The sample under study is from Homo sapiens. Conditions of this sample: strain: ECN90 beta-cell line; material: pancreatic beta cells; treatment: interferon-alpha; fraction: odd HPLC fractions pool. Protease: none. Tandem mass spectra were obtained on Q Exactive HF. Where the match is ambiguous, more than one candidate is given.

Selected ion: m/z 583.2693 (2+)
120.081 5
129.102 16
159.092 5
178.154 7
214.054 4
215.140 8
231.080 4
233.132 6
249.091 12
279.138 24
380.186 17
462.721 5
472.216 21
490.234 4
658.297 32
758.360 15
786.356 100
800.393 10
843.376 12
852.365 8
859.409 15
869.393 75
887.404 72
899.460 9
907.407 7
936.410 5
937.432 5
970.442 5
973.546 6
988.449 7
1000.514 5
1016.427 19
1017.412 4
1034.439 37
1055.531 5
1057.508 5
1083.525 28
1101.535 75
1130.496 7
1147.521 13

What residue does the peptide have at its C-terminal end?
Leucine or isoleucine (L/I)

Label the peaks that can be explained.
y(2)	279.138
y(3)	380.186
b(4)	472.216
b(5)	658.297
b(6)	786.356
b(7)	887.404
b(8)	1034.439
y(2)-CH4SO	215.140
y(4)-H2O	490.234
b(7)-H2O	869.393
b(8)-CH4SO	970.442
b(8)-H2O	1016.427
b(8)-NH3	1017.412
a(6)	758.360
a(7)	859.409
int(TM(ox)-H2O)	231.080
int(TM(ox))	249.091
immonium W	159.092

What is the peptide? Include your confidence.
REGEWQTM(ox)I - 0.99